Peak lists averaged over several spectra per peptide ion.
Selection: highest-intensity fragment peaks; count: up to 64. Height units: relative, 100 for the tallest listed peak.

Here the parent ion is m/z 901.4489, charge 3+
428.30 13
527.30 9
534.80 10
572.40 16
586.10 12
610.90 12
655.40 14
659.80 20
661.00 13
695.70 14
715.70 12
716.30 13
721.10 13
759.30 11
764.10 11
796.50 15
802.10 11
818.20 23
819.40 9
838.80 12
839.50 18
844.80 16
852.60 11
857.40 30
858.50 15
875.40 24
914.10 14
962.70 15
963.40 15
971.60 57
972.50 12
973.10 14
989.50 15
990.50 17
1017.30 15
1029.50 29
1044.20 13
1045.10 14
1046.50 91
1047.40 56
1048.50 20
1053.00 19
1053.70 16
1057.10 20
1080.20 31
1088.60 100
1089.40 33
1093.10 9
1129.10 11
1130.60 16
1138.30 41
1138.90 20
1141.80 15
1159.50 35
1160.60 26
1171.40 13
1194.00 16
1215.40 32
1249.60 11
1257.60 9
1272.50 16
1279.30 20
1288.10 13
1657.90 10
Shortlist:
#1 AVEQVAYHTGNFLLIGNGYHNEQK (0.99)
Formula: C121H180N34O37
Bonds covered: 14 of 23
Source protein: HTH-type transcriptional regulator GalR (galR, P03024)
Location: 80-103
Annotation: 428.30 b4, 527.30 b5, 655.40 y5, 659.80 b12^2+, 716.30 b13^2+, 759.30 y20^3+, 818.20 y6, 852.60 y15^2+, 857.40 b16^2+ or y7-18, 875.40 y7, 971.60 y17^2+, 989.50 y8, 1046.50 y9, 1047.40 y9 iso1, 1053.00 y18^2+, 1088.60 y19^2+, 1093.10 b20^2+, 1138.30 y20^2+, 1159.50 y10, 1160.60 y10 iso1, 1272.50 y11

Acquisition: This sample is of Escherichia coli origin. Note that fragmentation was by CID. MS2 resolution: low (0.5 m/z tolerance).